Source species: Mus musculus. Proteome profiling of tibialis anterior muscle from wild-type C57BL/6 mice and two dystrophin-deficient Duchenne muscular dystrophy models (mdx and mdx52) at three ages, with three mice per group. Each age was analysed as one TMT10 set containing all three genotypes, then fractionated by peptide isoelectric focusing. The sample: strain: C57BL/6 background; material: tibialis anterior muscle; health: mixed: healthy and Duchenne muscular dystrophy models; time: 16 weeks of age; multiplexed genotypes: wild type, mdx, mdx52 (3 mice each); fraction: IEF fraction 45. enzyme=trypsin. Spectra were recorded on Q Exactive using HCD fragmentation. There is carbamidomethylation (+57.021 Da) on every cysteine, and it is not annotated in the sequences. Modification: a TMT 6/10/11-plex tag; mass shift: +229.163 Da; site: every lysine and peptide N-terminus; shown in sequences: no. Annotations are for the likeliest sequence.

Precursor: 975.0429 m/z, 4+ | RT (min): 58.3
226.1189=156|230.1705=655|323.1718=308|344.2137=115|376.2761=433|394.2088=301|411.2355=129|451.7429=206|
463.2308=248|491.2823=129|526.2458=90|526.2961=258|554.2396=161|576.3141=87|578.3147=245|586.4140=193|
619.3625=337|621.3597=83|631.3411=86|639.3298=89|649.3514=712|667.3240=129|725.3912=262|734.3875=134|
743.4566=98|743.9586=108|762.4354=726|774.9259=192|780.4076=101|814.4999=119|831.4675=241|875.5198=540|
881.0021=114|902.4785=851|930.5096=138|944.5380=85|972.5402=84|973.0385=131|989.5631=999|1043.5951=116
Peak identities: 376.2761 [y1 +K]; 619.3625 [y3 +NE]; 734.3875 [y4 +D]; 902.4785 [y6 +PA]; 451.7429 [y6++]; 743.4566 [y9++ +KLI]; 973.0385 [y14++]; 344.2137 [b1 +N]; 491.2823 [b2 +F]; 578.3147 [b3 +S]; 649.3514 [b4 +A]; 762.4354 [b5 +I]; 875.5198 [b6 +I]; 989.5631 [b7 +N]; 394.2088 [y5-H2O++]; 631.3411 [b4-H2O]; 972.5402 [b7-NH3]; 621.3597 [a4]; 226.1189 [int PQ]; 323.1718 [int PPQ]; 554.2396 [int PPQAC]; 667.3240 [int PPQACI]; 230.1705 [cleaved tag]; 743.9586 [y9++ isotope]
Sequence: NFSAIINPPQACILAIGASEDKLIPADNEK
Confidence: 90%
Not ruled out: -
PTMs: only the fixed ones
Calculated monoisotopic mass: 3896.1326 Da
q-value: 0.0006
Protein match: Dihydrolipoyllysine-residue acetyltransferase component of pyruvate dehydrogenase complex, mitochondrial (Dlat, Q8BMF4)
Protein positions: 570-599
Order taken from the database: P8-I16, G17-D21, K22-I24, P25-A26, N28-E29